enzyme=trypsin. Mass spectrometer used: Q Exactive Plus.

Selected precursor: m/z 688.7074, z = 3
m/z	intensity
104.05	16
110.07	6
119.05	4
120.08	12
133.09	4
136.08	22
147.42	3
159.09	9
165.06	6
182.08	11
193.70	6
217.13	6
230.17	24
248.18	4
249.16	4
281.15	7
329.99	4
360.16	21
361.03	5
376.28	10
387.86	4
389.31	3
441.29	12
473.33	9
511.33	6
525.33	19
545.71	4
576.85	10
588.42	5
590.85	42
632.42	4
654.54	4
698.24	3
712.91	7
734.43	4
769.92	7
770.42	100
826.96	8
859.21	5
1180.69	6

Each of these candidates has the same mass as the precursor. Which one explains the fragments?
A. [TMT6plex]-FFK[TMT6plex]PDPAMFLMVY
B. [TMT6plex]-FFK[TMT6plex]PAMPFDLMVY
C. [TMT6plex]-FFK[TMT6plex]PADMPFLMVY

Choose B, [TMT6plex]-FFK[TMT6plex]PAMPFDLMVY.

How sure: 99%
Peak annotations: 182.08 (y1 +Y), 281.15 (y2 +V), 441.29 (b3^2 +[TMT6plex]-FFK[TMT6plex]), 525.33 (b5^2 +PA), 1180.69 (b6 +M), 590.85 (b6^2), 712.91 (b8^2 +PF), 770.42 (b9^2 +D), 826.96 (b10^2 +L), 360.16 (PFD internal), 104.05 (immonium M), 120.08 (immonium F), 136.08 (immonium Y), 230.17 (intact tag)